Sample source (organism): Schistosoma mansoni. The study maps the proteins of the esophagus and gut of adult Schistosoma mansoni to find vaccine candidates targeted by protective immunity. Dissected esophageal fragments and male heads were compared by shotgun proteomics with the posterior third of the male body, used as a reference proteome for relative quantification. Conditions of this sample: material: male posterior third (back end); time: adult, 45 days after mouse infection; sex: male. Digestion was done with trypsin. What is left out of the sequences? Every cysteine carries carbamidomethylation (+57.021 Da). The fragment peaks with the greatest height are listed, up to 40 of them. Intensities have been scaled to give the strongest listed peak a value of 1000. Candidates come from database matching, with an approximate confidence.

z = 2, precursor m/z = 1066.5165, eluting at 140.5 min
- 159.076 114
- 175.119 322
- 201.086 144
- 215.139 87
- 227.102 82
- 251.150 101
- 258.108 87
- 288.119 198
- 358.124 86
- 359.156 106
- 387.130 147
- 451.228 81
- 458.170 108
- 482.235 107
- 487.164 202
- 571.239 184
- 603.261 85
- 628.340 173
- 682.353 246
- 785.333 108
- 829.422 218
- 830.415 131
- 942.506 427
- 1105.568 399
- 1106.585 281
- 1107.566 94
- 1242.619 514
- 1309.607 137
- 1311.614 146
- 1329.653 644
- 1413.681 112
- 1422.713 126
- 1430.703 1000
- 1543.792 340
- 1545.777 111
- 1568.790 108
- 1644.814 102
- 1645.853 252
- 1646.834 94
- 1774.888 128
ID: TGEAETITSHYLFSLGSYR (very high)
Modified residues: none | Chemical formula: C95H142N24O32 | Monoisotopic mass: 2131.0222 Da | Error: -1.8 ppm | Backbone bonds with an ion: 13 of 18 | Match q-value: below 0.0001 | Protein: ER lumen protein-retaining receptor (A0A3Q0KC19) | Position in protein: 141-159 | Precursor neutral mass: 2131.018 Da
Peaks accounted for:
159.076,b2
175.119,y1
201.086,internal-EA
215.139,internal-TI
258.108,internal-GEA
288.119,b3
359.156,b4
482.235,y4
571.239,b6-18
682.353,y6
829.422,y7
942.506,y8
1105.568,y9
1242.619,y10
1329.653,y11
1413.681,y12-17
1430.703,y12
1543.792,y13